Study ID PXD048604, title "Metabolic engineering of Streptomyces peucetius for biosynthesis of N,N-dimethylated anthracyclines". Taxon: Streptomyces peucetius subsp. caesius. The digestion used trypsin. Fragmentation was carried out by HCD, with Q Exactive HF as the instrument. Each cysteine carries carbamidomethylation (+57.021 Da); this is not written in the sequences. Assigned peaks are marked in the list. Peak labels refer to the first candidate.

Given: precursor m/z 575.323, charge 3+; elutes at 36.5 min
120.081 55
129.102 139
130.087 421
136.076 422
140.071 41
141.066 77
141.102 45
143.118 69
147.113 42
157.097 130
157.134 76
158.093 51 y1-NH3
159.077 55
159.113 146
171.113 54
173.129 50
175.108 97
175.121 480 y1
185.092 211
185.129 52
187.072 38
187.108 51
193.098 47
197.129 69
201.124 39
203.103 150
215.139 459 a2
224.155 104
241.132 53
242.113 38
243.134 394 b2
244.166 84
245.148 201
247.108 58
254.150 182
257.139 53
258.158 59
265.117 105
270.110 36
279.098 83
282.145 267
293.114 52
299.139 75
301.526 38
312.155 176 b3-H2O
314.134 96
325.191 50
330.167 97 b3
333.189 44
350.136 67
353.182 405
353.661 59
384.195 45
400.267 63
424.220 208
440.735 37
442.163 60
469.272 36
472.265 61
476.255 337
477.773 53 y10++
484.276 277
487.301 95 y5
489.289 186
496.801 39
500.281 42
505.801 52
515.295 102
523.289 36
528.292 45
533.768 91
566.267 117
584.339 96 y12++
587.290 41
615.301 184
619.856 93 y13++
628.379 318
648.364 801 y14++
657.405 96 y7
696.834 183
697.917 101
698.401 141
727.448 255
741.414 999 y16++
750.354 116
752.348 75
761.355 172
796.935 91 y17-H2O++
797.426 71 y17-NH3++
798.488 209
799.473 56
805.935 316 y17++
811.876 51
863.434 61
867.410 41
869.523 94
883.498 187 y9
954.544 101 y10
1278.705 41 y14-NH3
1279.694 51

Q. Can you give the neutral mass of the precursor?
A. The neutral mass is 1722.947 Da, from (m/z − 1.00728) × 3.

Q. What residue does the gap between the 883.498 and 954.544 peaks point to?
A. Spacing 71.046 -> alanine (A), residue mass 71.037.

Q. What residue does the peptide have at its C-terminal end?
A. Arginine, written R.

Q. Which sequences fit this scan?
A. IESVGAGRAPEGLGGVVR (99%)

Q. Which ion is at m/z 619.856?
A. Assignment for m/z 619.856: y13++, i.e. the last 13 residues (AGRAPEGLGGVVR), charge 2+.

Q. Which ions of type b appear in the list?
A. b2 and b3.

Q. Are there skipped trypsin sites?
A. The count is 1, after R8.

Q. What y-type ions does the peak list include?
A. y1, y5, y7, y9, y10, y12, y13, y14, y16 and y17.